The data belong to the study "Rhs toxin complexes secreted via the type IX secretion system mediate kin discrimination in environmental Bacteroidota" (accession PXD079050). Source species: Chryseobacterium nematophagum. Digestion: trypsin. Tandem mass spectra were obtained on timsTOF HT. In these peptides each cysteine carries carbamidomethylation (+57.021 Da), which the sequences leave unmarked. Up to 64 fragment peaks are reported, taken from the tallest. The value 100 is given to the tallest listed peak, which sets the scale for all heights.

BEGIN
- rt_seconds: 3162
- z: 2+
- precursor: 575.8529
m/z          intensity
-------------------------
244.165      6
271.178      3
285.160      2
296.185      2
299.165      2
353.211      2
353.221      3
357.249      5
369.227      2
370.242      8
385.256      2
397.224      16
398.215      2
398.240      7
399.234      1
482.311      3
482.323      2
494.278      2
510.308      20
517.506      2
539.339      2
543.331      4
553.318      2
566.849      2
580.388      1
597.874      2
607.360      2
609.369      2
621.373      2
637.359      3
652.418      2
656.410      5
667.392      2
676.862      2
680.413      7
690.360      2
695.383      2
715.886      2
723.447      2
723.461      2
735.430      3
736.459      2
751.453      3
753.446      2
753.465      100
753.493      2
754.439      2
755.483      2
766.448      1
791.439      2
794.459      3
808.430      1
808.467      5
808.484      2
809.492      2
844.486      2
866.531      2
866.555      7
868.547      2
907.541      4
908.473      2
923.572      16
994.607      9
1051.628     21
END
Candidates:
1. VGAGLPLWLPK [0.99]
Modified residues: none
Source protein: Threonine--tRNA ligase (thrS, A0A3M7LC46)
Observed mass: 1149.691 Da
Order not shown by the fragments: P10-K11
Identified fragments: [(244.17, "y2 +PK"), (357.25, "y3 +L"), (543.33, "y4 +W"), (656.41, "y5 +L"), (753.47, "y6 +P"), (866.56, "y7 +L"), (923.57, "y8 +G"), (994.61, "y9 +A"), (1051.63, "y10 +G"), (285.16, "b4"), (398.24, "b5 +L"), (794.46, "b8 +PLW"), (907.54, "b9 +L"), (370.24, "a5"), (566.85, "prec-H2O++"), (397.22, "internal-PLW"), (510.31, "internal-LPLW"), (607.36, "internal-PLWLP")]